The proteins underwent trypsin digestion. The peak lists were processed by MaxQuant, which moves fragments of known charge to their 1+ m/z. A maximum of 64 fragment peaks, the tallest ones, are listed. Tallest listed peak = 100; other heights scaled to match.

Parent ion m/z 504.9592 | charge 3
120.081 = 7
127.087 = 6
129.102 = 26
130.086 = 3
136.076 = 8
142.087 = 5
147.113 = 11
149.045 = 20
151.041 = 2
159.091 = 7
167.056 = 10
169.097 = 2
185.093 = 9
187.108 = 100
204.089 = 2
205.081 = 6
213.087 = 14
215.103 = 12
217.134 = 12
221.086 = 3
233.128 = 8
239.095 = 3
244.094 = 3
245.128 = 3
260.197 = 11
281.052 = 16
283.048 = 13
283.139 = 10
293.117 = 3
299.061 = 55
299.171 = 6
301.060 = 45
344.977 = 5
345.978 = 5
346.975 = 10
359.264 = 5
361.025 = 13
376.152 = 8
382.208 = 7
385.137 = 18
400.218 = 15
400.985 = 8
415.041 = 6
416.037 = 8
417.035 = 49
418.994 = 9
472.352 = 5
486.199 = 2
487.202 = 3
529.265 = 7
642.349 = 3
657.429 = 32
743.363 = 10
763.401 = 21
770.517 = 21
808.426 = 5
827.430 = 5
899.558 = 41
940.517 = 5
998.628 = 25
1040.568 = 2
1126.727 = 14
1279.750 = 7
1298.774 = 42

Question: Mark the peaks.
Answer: y1-H2O at 129.102; y1-NH3 at 130.086; y1 at 147.113; a2 at 187.108; b2 at 215.103; y2 at 260.197; internal-IGQ at 299.171; y3 at 359.264; internal-VGDK at 400.218; y4 at 472.352; y6 at 657.429; b7 at 743.363; y7 at 770.517; y8 at 899.558; y9 at 998.628; y10 at 1126.727; y12 at 1298.774

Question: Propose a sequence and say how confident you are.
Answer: DVGDKVEIGQLVLK
P(correct): 0.99
Other candidates: -

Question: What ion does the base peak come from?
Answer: The m/z 187.108 peak is a2, meaning the first 2 residues (DV), charge 1+, minus CO.